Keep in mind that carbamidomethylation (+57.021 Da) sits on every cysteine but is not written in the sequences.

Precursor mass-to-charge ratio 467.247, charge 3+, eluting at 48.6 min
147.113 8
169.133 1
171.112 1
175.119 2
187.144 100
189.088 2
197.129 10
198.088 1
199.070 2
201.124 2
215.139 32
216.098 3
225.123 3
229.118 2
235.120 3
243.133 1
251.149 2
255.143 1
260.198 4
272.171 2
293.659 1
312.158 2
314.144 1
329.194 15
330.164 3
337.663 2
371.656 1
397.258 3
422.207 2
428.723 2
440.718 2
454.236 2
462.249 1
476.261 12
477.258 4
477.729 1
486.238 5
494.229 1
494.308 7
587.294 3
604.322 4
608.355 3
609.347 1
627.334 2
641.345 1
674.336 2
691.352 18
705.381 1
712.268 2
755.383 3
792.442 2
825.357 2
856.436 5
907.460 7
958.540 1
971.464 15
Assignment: TLTLDTM(ox)NPHIK
Confidence: 0.99
Modified residues: oxidation on M7 | Backbone bonds with an ion: 9 of 11 | Protein's organism: Ramazzottius varieornatus
Ion assignments:
y(1)	147.113
a(2)	187.144
b(2)-H2O	197.129
int LD-CO	201.124
b(2)	215.139
int LD	229.118
int PH	235.120
int HI	251.149
y(2)	260.198
int TLD-H2O	312.158
int TLD	330.164
y(3)	397.258
y(7)++	428.723
y(8)-CH4SO++	454.236
int NPHI	462.249
y(8)-NH3++	477.729
y(8)++	486.238
y(4)	494.308
y(5)	608.355
b(6)-H2O	627.334
y(6)	755.383
y(7)-CH4SO	792.442
y(7)	856.436
y(8)-CH4SO	907.460
y(8)	971.464

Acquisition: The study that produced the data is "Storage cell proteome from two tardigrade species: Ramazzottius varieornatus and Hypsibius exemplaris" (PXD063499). Organisms in this study: Ramazzottius varieornatus and Hypsibius exemplaris. Sample conditions: material: storage cells; treatment: starved 48 h. The digest was prepared with trypsin. Run on Orbitrap Exploris 480, fragmented with HCD.